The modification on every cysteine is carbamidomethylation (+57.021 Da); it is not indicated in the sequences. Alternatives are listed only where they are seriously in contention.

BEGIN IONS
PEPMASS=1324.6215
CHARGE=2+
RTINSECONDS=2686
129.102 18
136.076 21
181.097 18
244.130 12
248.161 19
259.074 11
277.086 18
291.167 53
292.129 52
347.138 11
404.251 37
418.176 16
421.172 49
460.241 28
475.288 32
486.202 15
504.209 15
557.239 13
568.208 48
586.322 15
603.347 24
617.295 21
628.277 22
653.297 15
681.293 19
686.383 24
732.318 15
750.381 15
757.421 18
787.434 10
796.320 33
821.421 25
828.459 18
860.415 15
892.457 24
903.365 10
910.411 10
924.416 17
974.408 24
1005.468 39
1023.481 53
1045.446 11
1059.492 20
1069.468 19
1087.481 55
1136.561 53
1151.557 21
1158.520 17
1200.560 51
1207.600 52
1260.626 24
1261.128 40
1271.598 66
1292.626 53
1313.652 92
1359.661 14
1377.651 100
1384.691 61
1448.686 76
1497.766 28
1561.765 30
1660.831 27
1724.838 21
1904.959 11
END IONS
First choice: YQEM(ox)IDKYIAPEMQAAM(ox)QAIGSK - 99%
Error: -1.8 ppm | Bonds covered: 17 of 22 | Stretches of unproven order: Y1-Q2, P11-E12, M13-Q14, G21-K23
Peaks accounted for:
y1-H2O: 129.102
Imm-Y: 136.076
int. DK: 244.130
int. EM(ox)-H2O: 259.074
int. EM(ox): 277.086
y3: 291.167
b2: 292.129
int. AM(ox)Q: 347.138
y4: 404.251
int. QAAM(ox): 418.176
b3: 421.172
y5: 475.288
int. PEMQ: 486.202
b4-CH4SO: 504.209
int. PEMQA: 557.239
b4: 568.208
y6-NH3: 586.322
y6: 603.347
b5-CH4SO: 617.295
int. PEMQAA: 628.277
a5: 653.297
b5: 681.293
y7-CH4SO: 686.383
b6-CH4SO: 732.318
y7: 750.381
y8-CH4SO: 757.421
b6: 796.320
y8: 821.421
y9-CH4SO: 828.459
b7-CH4SO: 860.415
y9: 892.457
b7: 924.416
b8-CH4SO: 1023.481
b8-H2O: 1069.468
b8: 1087.481
b9-CH4SO: 1136.561
y11: 1151.557
b9: 1200.560
b10-CH4SO: 1207.600
b10: 1271.598
parent-CH4SO^2: 1292.626
y13-CH4SO: 1313.652
y13: 1377.651
y14-CH4SO: 1384.691
y14: 1448.686
y15-CH4SO: 1497.766
y15: 1561.765
y16-CH4SO: 1660.831
y16: 1724.838

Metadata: Origin (species): Prevotella intermedia ATCC 25611 = DSM 20706. Sample details: strain: ATCC 25611. Proteins were subjected to digestion with trypsin. The experiment used Orbitrap Fusion Lumos as its mass spectrometer.